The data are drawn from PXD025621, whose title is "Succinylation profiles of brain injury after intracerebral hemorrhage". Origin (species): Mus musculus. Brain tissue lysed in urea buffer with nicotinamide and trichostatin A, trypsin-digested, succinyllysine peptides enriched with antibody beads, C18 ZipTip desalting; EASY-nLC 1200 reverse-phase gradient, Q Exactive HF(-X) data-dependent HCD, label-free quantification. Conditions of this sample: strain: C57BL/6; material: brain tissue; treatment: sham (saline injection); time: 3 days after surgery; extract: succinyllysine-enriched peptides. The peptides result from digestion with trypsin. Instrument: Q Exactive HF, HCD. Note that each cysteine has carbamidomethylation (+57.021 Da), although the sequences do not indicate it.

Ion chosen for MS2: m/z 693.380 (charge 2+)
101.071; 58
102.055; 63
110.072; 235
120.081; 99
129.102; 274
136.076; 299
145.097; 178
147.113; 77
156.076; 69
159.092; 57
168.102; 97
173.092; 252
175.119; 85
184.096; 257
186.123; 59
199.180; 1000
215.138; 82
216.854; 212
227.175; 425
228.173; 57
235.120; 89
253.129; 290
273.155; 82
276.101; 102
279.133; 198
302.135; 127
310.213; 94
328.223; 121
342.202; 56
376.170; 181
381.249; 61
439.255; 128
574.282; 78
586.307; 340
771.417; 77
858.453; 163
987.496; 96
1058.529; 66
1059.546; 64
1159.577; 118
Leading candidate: IITAESGKPLK(succ)E
Estimated confidence: 90%
PTMs: succinylation on K11
Calculated monoisotopic mass: 1384.7450 Da
Backbone bonds with an ion: 7 of 11
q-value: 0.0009
From protein: Succinate-semialdehyde dehydrogenase, mitochondrial (Aldh5a1, Q8BWF0)
Taxon: Mus musculus
Specificity: one end was not made by the enzyme
Order not shown by the fragments: G7-K8, P9-L10, K11-E12
Matched peaks: 199.180 = a2, 227.175 = b2, 586.307 = y4, 173.092 = internal-TA, 376.170 = y2, 145.097 = internal-TA-CO, 858.453 = y7, 439.255 = internal-PLK(succ), 302.135 = internal-TAE, 328.223 = b3, 1159.577 = y10, 987.496 = y8, 310.213 = b3-H2O, 215.138 = internal-IT, 273.155 = internal-SGK, 771.417 = y6, 1058.529 = y9, 102.055 = immonium E, 381.249 = b4-H2O, 186.123 = internal-GK, 342.202 = internal-LK(succ)